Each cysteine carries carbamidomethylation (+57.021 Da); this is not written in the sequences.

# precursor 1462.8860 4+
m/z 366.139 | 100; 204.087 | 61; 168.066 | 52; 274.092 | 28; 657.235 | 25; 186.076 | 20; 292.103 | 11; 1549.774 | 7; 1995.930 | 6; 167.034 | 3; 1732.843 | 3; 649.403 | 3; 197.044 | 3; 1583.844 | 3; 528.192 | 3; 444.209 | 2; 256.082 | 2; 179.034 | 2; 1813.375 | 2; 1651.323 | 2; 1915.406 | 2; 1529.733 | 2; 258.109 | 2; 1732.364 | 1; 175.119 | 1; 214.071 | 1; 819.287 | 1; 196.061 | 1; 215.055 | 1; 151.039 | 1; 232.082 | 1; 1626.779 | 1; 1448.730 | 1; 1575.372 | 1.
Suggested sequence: unassigned
Neutral mass: 5847.515 Da

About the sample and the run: Sample details: material: plasma. The digestion used trypsin. The technique used to fragment the peptides was HCD.